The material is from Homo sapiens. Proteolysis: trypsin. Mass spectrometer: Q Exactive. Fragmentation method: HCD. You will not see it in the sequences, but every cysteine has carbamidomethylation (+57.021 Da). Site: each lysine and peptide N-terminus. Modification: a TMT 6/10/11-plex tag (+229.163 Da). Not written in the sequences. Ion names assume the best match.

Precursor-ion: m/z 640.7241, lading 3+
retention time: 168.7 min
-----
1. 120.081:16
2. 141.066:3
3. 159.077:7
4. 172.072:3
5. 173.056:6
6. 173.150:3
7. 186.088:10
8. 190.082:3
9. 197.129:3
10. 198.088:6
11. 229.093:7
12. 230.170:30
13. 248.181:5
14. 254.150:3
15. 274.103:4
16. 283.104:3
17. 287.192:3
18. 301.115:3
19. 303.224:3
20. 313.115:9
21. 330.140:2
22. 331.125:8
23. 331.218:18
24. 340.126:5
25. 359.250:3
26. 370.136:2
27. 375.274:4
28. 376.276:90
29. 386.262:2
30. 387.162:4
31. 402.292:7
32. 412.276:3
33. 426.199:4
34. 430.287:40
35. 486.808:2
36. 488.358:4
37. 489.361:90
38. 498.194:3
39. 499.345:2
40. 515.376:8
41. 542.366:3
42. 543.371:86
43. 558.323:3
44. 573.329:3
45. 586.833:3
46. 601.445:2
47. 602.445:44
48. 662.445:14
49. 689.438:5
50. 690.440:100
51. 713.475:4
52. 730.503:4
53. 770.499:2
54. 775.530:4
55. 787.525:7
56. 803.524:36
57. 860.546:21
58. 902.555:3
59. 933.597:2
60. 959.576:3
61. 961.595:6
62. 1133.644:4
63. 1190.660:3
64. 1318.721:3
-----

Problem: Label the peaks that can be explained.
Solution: 376.276 y1 +K, 489.361 y2 +L, 602.445 y3 +L, 730.503 y4 +Q, 787.525 y5 +G, 902.555 y6 +D, 959.576 y7 +G, 331.218 b1 +T, 430.287 b2 +V, 543.371 b3 +L, 690.440 b4 +F, 803.524 b5 +L, 860.546 b6 +G, 961.595 b7 +T, 1133.644 b9 +GD, 1190.660 b10 +G, 1318.721 b11 +Q, 359.250 y1-NH3, 713.475 y4-NH3, 770.499 y5-NH3, 412.276 b2-H2O, 303.224 a1, 402.292 a2, 515.376 a3, 662.445 a4, 775.530 a5, 933.597 a7, 141.066 internal-GT-H2O, 159.077 internal-GT, 173.056 internal-GD, 186.088 internal-GQ, 274.103 internal-TGD, 301.115 internal-DGQ, 331.125 internal-GTGD, 120.081 imm. F, 230.170 cleaved tag

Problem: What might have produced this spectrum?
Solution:
1. TVLFLGTGDGQLLK	secure

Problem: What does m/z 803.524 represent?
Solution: Ion b5 is the peak at m/z 803.524: the first 5 residues (TVLFL), charge 1+.

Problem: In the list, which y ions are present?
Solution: y1, y2, y3, y4, y5, y6 and y7.

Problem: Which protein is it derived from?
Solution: Plexin-C1 (PLXNC1, O60486), residues 388 to 401.

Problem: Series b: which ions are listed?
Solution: b1, b2, b3, b4, b5, b6, b7, b9, b10 and b11.